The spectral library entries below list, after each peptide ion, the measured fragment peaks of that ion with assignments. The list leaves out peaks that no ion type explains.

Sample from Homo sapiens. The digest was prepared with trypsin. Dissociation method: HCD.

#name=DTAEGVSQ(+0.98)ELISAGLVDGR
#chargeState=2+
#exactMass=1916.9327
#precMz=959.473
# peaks
{173.092, 2} = internal TA
{175.119, 3} = y(1)
{187.069, 1} = internal EG
{189.085, 2} = a(2)
{199.071, 14} = b(2)-H2O
{201.087, 8} = internal AE
{217.082, 4} = b(2)
{232.140, 25} = y(2)
{258.108, 11} = internal AEG
{270.108, 17} = b(3)-H2O
{286.139, 2} = internal EGV
{288.119, 3} = b(3)
{302.136, 2} = internal TAE
{329.181, 2} = internal ISAG
{346.122, 2} = internal SQ(+0.98)E
{347.166, 16} = y(3)
{373.173, 2} = internal EGVS
{417.161, 3} = b(4)
{446.235, 16} = y(4)
{456.172, 9} = b(5)-H2O
{474.181, 18} = b(5)
{545.255, 9} = a(6)
{555.240, 12} = b(6)-H2O
{559.315, 7} = y(5)
{573.251, 23} = b(6)
{616.339, 39} = y(6)
{660.281, 3} = b(7)
{687.377, 29} = y(7)
{771.313, 3} = b(8)-H2O
{774.407, 96} = y(8)
{887.491, 45} = y(9)
{900.362, 8} = b(9)-H2O
{918.370, 9} = b(9)
{950.468, 3} = parent-H2O^2
{1000.576, 28} = y(10)
{1013.437, 8} = b(10)-H2O
{1031.453, 13} = b(10)
{1129.621, 31} = y(11)
{1144.544, 4} = b(11)
{1258.660, 19} = y(12)
{1327.676, 8} = y(13)-H2O
{1345.691, 100} = y(13)
{1444.751, 12} = y(14)
{1501.786, 25} = y(15)
//
P(correct): 99%

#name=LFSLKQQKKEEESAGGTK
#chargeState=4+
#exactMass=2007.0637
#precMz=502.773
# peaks
{120.081, 32} = Imm-F
{129.102, 22} = y(1)-H2O
{130.086, 4} = y(1)-NH3
{147.113, 6} = y(1)
{173.128, 11} = internal SL-CO
{201.123, 2} = internal SL
{207.113, 2} = internal FS-CO
{233.165, 44} = a(2)
{235.108, 3} = internal FS
{242.186, 2} = internal LK
{248.160, 3} = y(2)
{257.161, 1} = internal KQ
{261.160, 10} = b(2)
{305.181, 2} = y(3)
{329.219, 1} = internal SLK
{330.181, 2} = b(3)-H2O
{344.194, 1} = y(4)-H2O
{362.203, 13} = y(4)
{433.239, 8} = y(5)
{457.276, 2} = internal SLKQ
{474.503, 3} = y(17)^4
{474.752, 2} = y(17)^4 M+1
{498.267, 3} = parent-H2O^4
{498.521, 4} = parent-H2O^4 M+1
{513.315, 2} = internal KQQK
{516.606, 10} = y(14)^3
{518.251, 5} = y(10)^2
{520.273, 10} = y(6)
{554.300, 9} = y(15)^3
{582.298, 3} = y(11)^2
{583.311, 100} = y(16)^3
{631.307, 1} = y(7)-H2O
{632.333, 59} = y(17)^3
{637.322, 2} = y(12)-H2O^2
{637.816, 3} = y(12)-NH3^2
{649.314, 5} = y(7)
{701.352, 7} = y(13)-H2O^2
{701.847, 13} = y(13)-NH3^2
{710.355, 6} = y(13)^2
{760.347, 1} = y(8)-H2O
{765.395, 2} = y(14)-H2O^2
{765.901, 2} = y(14)-H2O^2 M+1
{774.404, 16} = y(14)^2
{778.356, 7} = y(8)
{779.908, 1} = b(13)-NH3^2
{788.418, 1} = b(13)^2
{830.945, 4} = y(15)^2
{874.461, 2} = y(16)^2
{889.384, 2} = y(9)-H2O
{907.399, 10} = y(9)
{1035.496, 3} = y(10)
//
P(correct): 99%

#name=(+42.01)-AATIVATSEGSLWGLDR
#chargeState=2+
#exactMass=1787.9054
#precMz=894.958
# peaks
{102.055, 11} = Imm-E
{143.118, 18} = internal VA-CO
{155.081, 12} = internal AT-H2O
{157.097, 13} = a(2)
{159.092, 28} = Imm-W
{167.081, 9} = b(2)-H2O
{171.113, 12} = internal VA
{173.092, 10} = internal AT
{175.119, 62} = y(1)
{185.092, 36} = b(2)
{185.165, 10} = internal IV-CO
{187.144, 16} = internal TI-CO
{197.128, 17} = internal TI-H2O
{201.123, 29} = internal SL
{213.160, 13} = internal IV
{215.139, 26} = internal TI
{229.118, 40} = internal LD
{258.144, 16} = a(3)
{268.129, 100} = b(3)-H2O
{286.140, 94} = b(3)
{290.146, 14} = y(2)
{371.228, 16} = a(4)
{381.213, 76} = b(4)-H2O
{399.224, 59} = b(4)
{460.253, 37} = y(4)
{498.294, 37} = b(5)
{569.330, 18} = b(6)
{646.327, 30} = y(5)
{759.413, 14} = y(6)
{846.442, 12} = y(7)
{903.469, 51} = y(8)
{1032.514, 23} = y(9)
{1119.538, 33} = y(10)
{1220.591, 39} = y(11)
{1273.612, 10} = y(12)-H2O
{1291.622, 52} = y(12)
{1390.697, 27} = y(13)
//
P(correct): 99%